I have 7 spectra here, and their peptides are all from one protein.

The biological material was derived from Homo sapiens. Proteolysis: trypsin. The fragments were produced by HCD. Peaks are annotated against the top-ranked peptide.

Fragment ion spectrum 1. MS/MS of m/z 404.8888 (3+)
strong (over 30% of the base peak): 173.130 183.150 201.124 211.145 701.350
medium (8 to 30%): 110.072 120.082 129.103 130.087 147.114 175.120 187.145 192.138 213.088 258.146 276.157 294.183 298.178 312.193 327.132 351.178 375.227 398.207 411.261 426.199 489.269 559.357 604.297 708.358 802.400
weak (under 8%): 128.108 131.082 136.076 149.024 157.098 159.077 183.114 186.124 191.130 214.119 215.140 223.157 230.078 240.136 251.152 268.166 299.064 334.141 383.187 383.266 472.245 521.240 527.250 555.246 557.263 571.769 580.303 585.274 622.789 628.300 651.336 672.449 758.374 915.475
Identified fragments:
* 147.114 = y1 +K
* 276.157 = y2 +E
* 375.227 = y3 +V
* 489.269 = y4 +N
* 604.297 = y5 +D
* 701.350 = y6 +P
* 351.178 = y6(2+)
* 802.400 = y7 +T
* 915.475 = y8 +I
* 201.124 = b2 +TV
* 298.178 = b3 +P
* 411.261 = b4 +I
* 129.103 = y1-H2O
* 130.087 = y1-NH3
* 258.146 = y2-H2O
* 472.245 = y4-NH3
* 183.114 = b2-H2O
* 173.130 = a2
* 383.266 = a4
* 183.150 = internal PI-CO
* 186.124 = internal NV-CO
* 187.145 = internal IT-CO
* 211.145 = internal PI
* 213.088 = internal PD
* 214.119 = internal NV
* 215.140 = internal IT
* 230.078 = internal DN
* 294.183 = internal PIT-H2O
* 312.193 = internal PIT
* 327.132 = internal PDN
* 426.199 = internal PDNV
* 555.246 = internal PDNVE
Peptide: TVPITPDNVEK [99%]

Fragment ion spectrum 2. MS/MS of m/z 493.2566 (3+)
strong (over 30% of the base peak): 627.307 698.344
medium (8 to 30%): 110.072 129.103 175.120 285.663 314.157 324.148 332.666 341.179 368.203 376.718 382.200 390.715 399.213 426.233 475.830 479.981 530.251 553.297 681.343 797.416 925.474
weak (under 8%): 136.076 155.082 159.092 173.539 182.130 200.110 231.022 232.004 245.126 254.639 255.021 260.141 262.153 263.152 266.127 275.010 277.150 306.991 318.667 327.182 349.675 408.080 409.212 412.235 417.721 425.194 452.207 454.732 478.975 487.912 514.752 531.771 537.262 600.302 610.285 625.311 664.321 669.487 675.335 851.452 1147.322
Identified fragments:
* 175.120 = y1 +R
* 262.153 = y2 +S
* 399.213 = y3 +H
* 200.110 = y3(2+)
* 530.251 = y4 +M
* 627.307 = y5 +P
* 314.157 = y5(2+)
* 698.344 = y6 +A
* 349.675 = y6(2+)
* 797.416 = y7 +V
* 925.474 = y8 +Q
* 531.771 = y9(2+) +H
* 675.335 = y11(2+) +TW
* 553.297 = b4
* 277.150 = b4(2+)
* 341.179 = b5(2+) +Q
* 390.715 = b6(2+) +V
* 851.452 = b7 +A
* 426.233 = b7(2+)
* 245.126 = y2-NH3
* 610.285 = y5-NH3
* 454.732 = y8-NH3(2+)
* 664.321 = b5-NH3
* 332.666 = b5-NH3(2+)
* 382.200 = b6-NH3(2+)
* 417.721 = b7-NH3(2+)
* 600.302 = b10-NH3(2+)
* 266.127 = internal HQ
* 324.148 = internal WH
* 425.194 = internal TWH
* 452.207 = internal WHQ
* 110.072 = immonium H
* 159.092 = immonium W
Peptide: KTWHQVAPMHSR [99%]

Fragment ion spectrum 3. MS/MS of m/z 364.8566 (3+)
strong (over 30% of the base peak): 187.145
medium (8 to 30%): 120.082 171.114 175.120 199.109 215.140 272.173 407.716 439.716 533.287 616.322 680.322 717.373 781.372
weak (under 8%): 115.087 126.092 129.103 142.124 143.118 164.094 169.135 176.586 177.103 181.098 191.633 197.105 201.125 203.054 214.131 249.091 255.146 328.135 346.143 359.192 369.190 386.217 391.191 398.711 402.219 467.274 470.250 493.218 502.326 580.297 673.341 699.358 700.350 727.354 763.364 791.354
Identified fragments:
* 175.120 = y1 +R
* 272.173 = y2 +P
* 386.217 = y3 +N
* 533.287 = y4 +F
* 680.322 = y5 +M(ox)
* 781.372 = y6 +T
* 391.191 = y6(2+)
* 439.716 = y7(2+) +P
* 215.140 = b2 +TI
* 255.146 = y2-NH3
* 369.190 = y3-NH3
* 616.322 = y5-CH4SO
* 717.373 = y6-CH4SO
* 763.364 = y6-H2O
* 359.192 = y6-CH4SO(2+)
* 407.716 = y7-CH4SO(2+)
* 187.145 = a2
* 171.114 = internal PT-CO
* 181.098 = internal PT-H2O
* 199.109 = internal PT
* 249.091 = internal TM(ox)
* 328.135 = internal PTM(ox)-H2O
* 346.143 = internal PTM(ox)
* 493.218 = internal PTM(ox)F
* 120.082 = immonium F
Peptide: TIPTM(ox)FNPR [99%]

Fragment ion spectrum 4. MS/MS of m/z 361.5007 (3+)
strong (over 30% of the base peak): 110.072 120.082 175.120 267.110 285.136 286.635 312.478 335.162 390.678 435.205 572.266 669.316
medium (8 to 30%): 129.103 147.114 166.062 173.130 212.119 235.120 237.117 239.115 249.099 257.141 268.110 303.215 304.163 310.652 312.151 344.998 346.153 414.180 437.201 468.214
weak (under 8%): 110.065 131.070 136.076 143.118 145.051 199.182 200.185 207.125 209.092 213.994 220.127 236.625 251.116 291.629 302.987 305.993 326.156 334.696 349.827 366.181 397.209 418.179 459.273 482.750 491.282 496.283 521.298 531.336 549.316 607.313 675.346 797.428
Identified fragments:
* 175.120 = y1 +R
* 304.163 = y2 +E
* 435.205 = y3 +M
* 572.266 = y4 +H
* 286.635 = y4(2+)
* 669.316 = y5 +P
* 335.162 = y5(2+)
* 468.214 = y7(2+) +HQ(deam)
* 312.478 = y7(3+)
* 285.136 = b2 +FH
* 414.180 = b3 +Q(deam)
* 418.179 = y3-NH3
* 326.156 = y5-H2O(2+)
* 390.678 = y6-H2O(2+)
* 257.141 = a2
* 207.125 = internal PH-CO
* 235.120 = internal PH
* 239.115 = internal HQ(deam)-CO
* 267.110 = internal HQ(deam)
* 110.072 = immonium H
* 120.082 = immonium F
Peptide: FHQ(deam)PHMER [99%]

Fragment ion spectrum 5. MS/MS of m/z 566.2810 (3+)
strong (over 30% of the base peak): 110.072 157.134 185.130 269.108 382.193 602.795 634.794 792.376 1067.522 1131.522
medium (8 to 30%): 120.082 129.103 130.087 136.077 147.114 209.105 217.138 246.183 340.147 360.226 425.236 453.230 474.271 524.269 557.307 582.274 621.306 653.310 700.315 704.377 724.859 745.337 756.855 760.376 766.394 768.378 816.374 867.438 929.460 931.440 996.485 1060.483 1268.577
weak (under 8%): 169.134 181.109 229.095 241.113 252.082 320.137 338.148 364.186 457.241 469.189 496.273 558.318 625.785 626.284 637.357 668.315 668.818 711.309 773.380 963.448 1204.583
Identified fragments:
* 147.114 = y1 +K
* 246.183 = y2 +V
* 360.226 = y3 +N
* 474.271 = y4 +N
* 621.306 = y5 +M(ox)
* 768.378 = y6 +F
* 931.440 = y7 +Y
* 1060.483 = y8 +E
* 1131.522 = y9 +A
* 1268.577 = y10 +H
* 634.794 = y10(2+)
* 700.315 = y11(2+) +M
* 756.855 = y12(2+) +L
* 792.376 = y13(2+) +A
* 185.130 = b2 +LA
* 637.357 = b6
* 766.394 = b7 +E
* 929.460 = b8 +Y
* 129.103 = y1-H2O
* 130.087 = y1-NH3
* 457.241 = y4-NH3
* 557.307 = y5-CH4SO
* 704.377 = y6-CH4SO
* 867.438 = y7-CH4SO
* 996.485 = y8-CH4SO
* 1067.522 = y9-CH4SO
* 1204.583 = y10-CH4SO
* 602.795 = y10-CH4SO(2+)
* 625.785 = y10-H2O(2+)
* 626.284 = y10-NH3(2+)
* 668.315 = y11-CH4SO(2+)
* 724.859 = y12-CH4SO(2+)
* 760.376 = y13-CH4SO(2+)
* 157.134 = a2
* 181.109 = internal HA-CO
* 209.105 = internal HA
* 229.095 = internal NN
* 241.113 = internal MH-CO
* 269.108 = internal MH
* 320.137 = internal HAE-H2O
* 338.148 = internal HAE
* 340.147 = internal MHA
* 382.193 = internal LMH
* 453.230 = internal ALMH
* 469.189 = internal MHAE
* 110.072 = immonium H
* 120.082 = immonium F
* 136.077 = immonium Y
* 668.818 = y11-CH4SO(2+) iso1
Peptide: LALMHAEYFM(ox)NNVK [99%]

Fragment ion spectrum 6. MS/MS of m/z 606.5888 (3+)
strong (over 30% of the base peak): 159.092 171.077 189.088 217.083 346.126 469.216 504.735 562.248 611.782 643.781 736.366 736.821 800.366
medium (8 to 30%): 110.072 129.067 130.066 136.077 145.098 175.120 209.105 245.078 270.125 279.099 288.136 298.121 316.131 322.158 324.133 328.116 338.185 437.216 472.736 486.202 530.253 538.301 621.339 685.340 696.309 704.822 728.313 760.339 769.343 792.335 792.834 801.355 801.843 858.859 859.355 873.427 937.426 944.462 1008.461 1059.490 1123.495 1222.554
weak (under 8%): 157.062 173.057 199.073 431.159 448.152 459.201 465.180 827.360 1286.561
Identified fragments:
* 175.120 = y1 +R
* 338.185 = y2 +Y
* 538.301 = y4 +SI
* 685.340 = y5 +M(ox)
* 800.366 = y6 +D
* 937.426 = y7 +H
* 469.216 = y7(2+)
* 1008.461 = y8 +A
* 504.735 = y8(2+)
* 1123.495 = y9 +D
* 562.248 = y9(2+)
* 1286.561 = y10 +Y
* 643.781 = y10(2+)
* 736.821 = y11(2+) +W
* 858.859 = y13(2+) +DE
* 217.083 = b2 +TD
* 346.126 = b3 +E
* 621.339 = y5-CH4SO
* 736.366 = y6-CH4SO
* 873.427 = y7-CH4SO
* 437.216 = y7-CH4SO(2+)
* 944.462 = y8-CH4SO
* 472.736 = y8-CH4SO(2+)
* 1059.490 = y9-CH4SO
* 530.253 = y9-CH4SO(2+)
* 1222.554 = y10-CH4SO
* 611.782 = y10-CH4SO(2+)
* 704.822 = y11-CH4SO(2+)
* 728.313 = y11-NH3(2+)
* 792.335 = y12-H2O(2+)
* 792.834 = y12-NH3(2+)
* 199.073 = b2-H2O
* 328.116 = b3-H2O
* 189.088 = a2
* 209.105 = internal AH
* 245.078 = internal DE
* 279.099 = internal YD
* 288.136 = internal EW-CO
* 298.121 = internal EW-H2O
* 316.131 = internal EW
* 324.133 = internal DAH
* 431.159 = internal DEW
* 465.180 = internal WYD
* 110.072 = immonium H
* 136.077 = immonium Y
* 159.092 = immonium W
* 859.355 = y13(2+) iso1
Peptide: TDEWYDAHDM(ox)SIYR [99%]

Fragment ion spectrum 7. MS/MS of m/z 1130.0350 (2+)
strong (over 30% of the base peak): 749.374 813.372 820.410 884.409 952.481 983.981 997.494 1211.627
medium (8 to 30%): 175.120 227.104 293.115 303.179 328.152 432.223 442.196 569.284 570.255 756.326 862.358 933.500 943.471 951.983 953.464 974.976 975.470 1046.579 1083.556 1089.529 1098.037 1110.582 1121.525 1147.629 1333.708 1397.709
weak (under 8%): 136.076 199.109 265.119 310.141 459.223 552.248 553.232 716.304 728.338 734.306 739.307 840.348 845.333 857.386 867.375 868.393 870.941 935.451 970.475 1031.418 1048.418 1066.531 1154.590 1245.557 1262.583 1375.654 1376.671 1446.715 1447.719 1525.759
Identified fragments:
* 175.120 = y1 +R
* 303.179 = y2 +Q
* 432.223 = y3 +E
* 569.284 = y4 +H
* 813.372 = y6 +PM(ox)
* 884.409 = y7 +A
* 997.494 = y8 +I
* 1110.582 = y9 +L
* 1211.627 = y10 +T
* 1397.709 = y11 +W
* 1525.759 = y12 +Q
* 820.410 = y13(2+) +N
* 870.941 = y14(2+) +T
* 935.451 = y15(2+) +E
* 983.981 = y16(2+) +P
* 293.115 = b2 +YE
* 734.306 = b6
* 862.358 = b7 +Q
* 1262.583 = b10 +WTL
* 1375.654 = b11 +I
* 1446.715 = b12 +A
* 749.374 = y6-CH4SO
* 867.375 = y7-NH3
* 933.500 = y8-CH4SO
* 1046.579 = y9-CH4SO
* 1147.629 = y10-CH4SO
* 1333.708 = y11-CH4SO
* 951.983 = y16-CH4SO(2+)
* 974.976 = y16-H2O(2+)
* 975.470 = y16-NH3(2+)
* 845.333 = b7-NH3
* 1031.418 = b8-NH3
* 1245.557 = b10-NH3
* 265.119 = a2
* 1098.037 = p-CH4SO(2+)
* 1121.525 = p-NH3(2+)
* 199.109 = internal EP-CO
* 227.104 = internal EP
* 310.141 = internal PET-H2O
* 328.152 = internal PET
* 442.196 = internal PETN
* 570.255 = internal PETNQ
* 136.076 = immonium Y
* 952.481 = y16-CH4SO(2+) iso1
* 1447.719 = b12 iso1
Peptide: YEPETNQWTLIAPM(ox)HEQR [99%]

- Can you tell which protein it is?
  Kelch-like protein 10 (KLHL10, Q6JEL2).

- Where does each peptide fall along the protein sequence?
  FHQPHMER (12-19), TVPITPDNVEK (101-111), LALMHAEYFMNNVK (231-244), KTWHQVAPMHSR (364-375), YEPETNQWTLIAPMHEQR (406-423), TIPTMFNPR (509-517), TDEWYDAHDMSIYR (551-564).

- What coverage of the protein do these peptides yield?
  They cover 86 of 608 residues (14%).